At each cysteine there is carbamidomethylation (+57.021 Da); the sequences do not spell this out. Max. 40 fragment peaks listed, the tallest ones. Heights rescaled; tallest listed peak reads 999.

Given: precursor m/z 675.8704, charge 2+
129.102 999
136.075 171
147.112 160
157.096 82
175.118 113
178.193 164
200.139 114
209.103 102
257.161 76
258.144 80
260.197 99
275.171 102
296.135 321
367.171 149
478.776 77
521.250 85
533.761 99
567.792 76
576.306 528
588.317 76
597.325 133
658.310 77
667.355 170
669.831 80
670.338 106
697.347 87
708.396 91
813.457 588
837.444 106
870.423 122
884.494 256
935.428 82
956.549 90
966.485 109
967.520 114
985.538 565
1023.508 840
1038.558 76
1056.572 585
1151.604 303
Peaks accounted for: 175.118 is y1; 708.396 is y6; 837.444 is y7; 966.485 is y8; 1023.508 is y9; 1151.604 is y10; 576.306 is y10++; 200.139 is b2; 567.792 is y10-NH3++; 697.347 is b7-NH3; 667.355 is parent-NH3++
Rank 1: AKKGEEALFTTR
Assignment confidence: firm, 99%
Formula: C59H99N17O19
Backbone bonds with an ion: 6 of 11
Source protein: Translocation protein SEC62 (SEC62, Q99442)
Taxon: Homo sapiens
Order not shown by the fragments: A1-K2, A7-T11

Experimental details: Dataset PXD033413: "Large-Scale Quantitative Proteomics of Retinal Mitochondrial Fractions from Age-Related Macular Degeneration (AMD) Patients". The sample was taken from Homo sapiens. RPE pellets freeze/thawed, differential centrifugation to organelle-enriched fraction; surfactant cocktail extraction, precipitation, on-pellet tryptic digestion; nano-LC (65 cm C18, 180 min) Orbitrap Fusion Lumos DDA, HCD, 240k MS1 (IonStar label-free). Recorded for this sample: material: retinal pigment epithelium, organelle-enriched fraction; clinical group: early AMD (Minnesota Grading System stage 2). Digestion: trypsin. Acquisition was done on Orbitrap Fusion Lumos.